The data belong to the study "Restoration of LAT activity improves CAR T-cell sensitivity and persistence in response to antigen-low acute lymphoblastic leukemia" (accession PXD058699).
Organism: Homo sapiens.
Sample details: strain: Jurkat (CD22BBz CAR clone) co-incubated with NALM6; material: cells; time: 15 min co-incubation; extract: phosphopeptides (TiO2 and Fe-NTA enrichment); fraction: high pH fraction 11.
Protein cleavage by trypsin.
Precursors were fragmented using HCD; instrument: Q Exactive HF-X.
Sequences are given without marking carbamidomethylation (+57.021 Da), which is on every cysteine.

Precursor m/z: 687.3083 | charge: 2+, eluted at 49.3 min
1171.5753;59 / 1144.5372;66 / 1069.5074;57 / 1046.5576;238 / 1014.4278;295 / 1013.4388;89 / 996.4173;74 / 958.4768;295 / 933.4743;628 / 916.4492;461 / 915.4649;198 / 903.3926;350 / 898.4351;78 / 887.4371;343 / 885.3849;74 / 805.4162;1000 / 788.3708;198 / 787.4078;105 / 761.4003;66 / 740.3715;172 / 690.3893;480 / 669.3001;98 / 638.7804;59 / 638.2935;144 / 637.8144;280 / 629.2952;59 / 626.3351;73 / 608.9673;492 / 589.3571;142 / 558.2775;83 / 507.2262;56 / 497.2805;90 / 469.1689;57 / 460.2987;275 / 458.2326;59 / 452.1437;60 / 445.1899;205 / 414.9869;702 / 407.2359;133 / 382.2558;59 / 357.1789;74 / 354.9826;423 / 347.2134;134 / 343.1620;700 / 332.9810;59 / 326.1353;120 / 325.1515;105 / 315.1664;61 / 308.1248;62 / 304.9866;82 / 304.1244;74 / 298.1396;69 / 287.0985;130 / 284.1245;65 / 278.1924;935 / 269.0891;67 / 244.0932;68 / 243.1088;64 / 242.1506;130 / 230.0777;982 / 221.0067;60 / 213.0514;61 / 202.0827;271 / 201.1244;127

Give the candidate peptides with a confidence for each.
NDLQDTEIS(ph)PR(+6)
Probability correct: 99%

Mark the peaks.
202.0827 a2, 213.0514 b2-NH3, 230.0777 b2, 242.1506 int. LQ, 244.0932 int. QD, 278.1924 y2, 315.1664 a3, 325.1515 b3-H2O, 326.1353 b3-NH3, 343.1620 b3, 347.2134 y3-H3PO4, 357.1789 int. DLQ, 445.1899 y3, 460.2987 y4-H3PO4, 507.2262 y8-H2O(2+), 558.2775 y4, 690.3893 y6-H3PO4, 788.3708 y6, 805.4162 y7-H3PO4, 885.3849 y7-H2O, 903.3926 y7, 933.4743 y8-H3PO4, 1013.4388 y8-H2O, 1014.4278 y8-NH3, 1046.5576 y9-H3PO4, 1144.5372 y9

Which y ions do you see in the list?
y2, y3, y4, y6, y7 and y9.

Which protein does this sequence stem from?
E3 ubiquitin-protein ligase RAD18 (RAD18, Q9NS91), residues 463 to 473.

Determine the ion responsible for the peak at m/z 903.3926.
m/z 903.3926 is assigned as y7, that is, the last 7 residues (DTEISPR), charge 1+.

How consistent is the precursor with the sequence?
The theoretical value, m/z 687.3056, yields a relative error of +3.9 ppm.